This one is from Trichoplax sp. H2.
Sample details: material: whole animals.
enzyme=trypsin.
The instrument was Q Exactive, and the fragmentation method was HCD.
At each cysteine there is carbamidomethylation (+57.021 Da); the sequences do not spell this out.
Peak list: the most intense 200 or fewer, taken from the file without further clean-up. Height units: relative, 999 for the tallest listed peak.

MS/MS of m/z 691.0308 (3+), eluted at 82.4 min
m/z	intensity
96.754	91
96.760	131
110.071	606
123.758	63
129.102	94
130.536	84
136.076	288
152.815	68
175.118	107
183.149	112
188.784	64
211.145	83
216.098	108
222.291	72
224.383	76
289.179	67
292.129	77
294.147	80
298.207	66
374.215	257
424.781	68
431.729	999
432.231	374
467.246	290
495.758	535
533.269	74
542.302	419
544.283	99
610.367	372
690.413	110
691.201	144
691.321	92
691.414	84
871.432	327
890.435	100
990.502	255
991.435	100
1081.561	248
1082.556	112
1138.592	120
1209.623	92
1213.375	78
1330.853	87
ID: RTLPAAHDAGPISNQPGNVR (prob. 90%)
Mass error: -0.6 ppm | Bonds covered: 9 of 19 | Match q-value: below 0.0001 | Protein match: UBX domain-containing protein 4 (TRIADDRAFT_53813, B3RQ85) | Observed mass: 2070.071 Da
Assignments: 175.118 = y1 +R, 542.302 = y5, 871.432 = y8 +SNQ, 1081.561 = y10 +PI, 1138.592 = y11 +G, 1209.623 = y12 +A, 610.367 = b6, 374.215 = b7^2+ +H, 431.729 = b8^2+ +D, 467.246 = b9^2+ +A, 990.502 = b10 +G, 495.758 = b10^2+, 544.283 = b11^2+ +P, 890.435 = b18-H2O^2+, 183.149 = LP-CO internal, 211.145 = LP internal, 110.071 = imm. H, 432.231 = b8^2+ isotope, 1082.556 = y10 isotope